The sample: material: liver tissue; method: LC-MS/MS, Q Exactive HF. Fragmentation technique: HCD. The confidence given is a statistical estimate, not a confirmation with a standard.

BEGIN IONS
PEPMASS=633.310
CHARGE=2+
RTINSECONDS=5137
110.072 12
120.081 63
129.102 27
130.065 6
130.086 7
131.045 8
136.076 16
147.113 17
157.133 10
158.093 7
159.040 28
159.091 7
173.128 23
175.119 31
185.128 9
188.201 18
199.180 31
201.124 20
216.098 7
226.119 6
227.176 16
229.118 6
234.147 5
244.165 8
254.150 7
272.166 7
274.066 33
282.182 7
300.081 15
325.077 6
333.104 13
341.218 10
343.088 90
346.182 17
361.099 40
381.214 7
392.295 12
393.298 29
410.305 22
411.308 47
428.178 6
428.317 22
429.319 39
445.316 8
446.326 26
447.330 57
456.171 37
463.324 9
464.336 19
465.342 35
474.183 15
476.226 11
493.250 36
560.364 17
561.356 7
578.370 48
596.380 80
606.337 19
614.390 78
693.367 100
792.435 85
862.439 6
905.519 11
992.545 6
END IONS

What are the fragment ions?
[(120.081, "imm F"), (131.045, "a1"), (158.093, "y1-17"), (159.040, "b1"), (173.128, "int SL-28"), (175.119, "y1"), (201.124, "int SL"), (274.066, "b2"), (333.104, "a3"), (343.088, "b3-18"), (346.182, "y3"), (361.099, "b3"), (456.171, "b4-18"), (474.183, "b4"), (476.226, "y4-17"), (493.250, "y4"), (606.337, "y5"), (693.367, "y6"), (792.435, "y7"), (905.519, "y8"), (992.545, "y9")]

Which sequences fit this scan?
(carb)-DDSLVSIFGNR
Assignment confidence: secure

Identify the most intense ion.
The peak at m/z 693.367 is assigned to y6, which represents the last 6 residues (SIFGNR), charge 1+.

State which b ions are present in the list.
b1, b2, b3 and b4.

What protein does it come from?
Peroxiredoxin-5, mitochondrial (PRDX5, P30044), residues 166 to 176.

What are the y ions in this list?
y1, y3, y4, y5, y6, y7, y8 and y9.